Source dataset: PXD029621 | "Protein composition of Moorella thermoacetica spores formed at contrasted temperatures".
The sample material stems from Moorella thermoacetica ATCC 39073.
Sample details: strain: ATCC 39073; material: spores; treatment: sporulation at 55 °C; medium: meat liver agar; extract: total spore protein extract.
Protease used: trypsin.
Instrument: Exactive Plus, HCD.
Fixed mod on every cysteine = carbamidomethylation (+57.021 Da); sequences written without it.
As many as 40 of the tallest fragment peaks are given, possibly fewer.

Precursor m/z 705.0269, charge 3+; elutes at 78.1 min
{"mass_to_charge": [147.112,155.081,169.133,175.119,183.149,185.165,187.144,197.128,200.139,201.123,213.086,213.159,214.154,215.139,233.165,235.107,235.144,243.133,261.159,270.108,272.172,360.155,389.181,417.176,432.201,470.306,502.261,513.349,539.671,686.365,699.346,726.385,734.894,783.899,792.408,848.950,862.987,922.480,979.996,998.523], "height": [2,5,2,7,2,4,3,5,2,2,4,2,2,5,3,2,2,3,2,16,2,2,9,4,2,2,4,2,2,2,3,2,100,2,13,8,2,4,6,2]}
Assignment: GPDFIDPGWLSLVAGRPCR (confidence 90%)
Mods: only the fixed ones; Elemental formula: C95H145N27O26S; Monoisotopic mass: 2112.0575 Da; Backbone bonds with an ion: 8 of 18; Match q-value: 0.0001; Measured neutral mass: 2112.059 Da
Ions assigned:
155.081: b2
175.119: y1
185.165: int. LV-CO
201.123: int. LS
213.086: int. PD
213.159: int. LV
233.165: int. FI-CO
261.159: int. FI
270.108: b3
360.155: int. PDF
389.181: a4
417.176: b4
432.201: y3
686.365: y12 2+
699.346: prec-NH3 3+
726.385: y13-NH3 2+
734.894: y13 2+
783.899: y14-NH3 2+
792.408: y14 2+
848.950: y15 2+
922.480: y16 2+
979.996: y17 2+
998.523: y9-NH3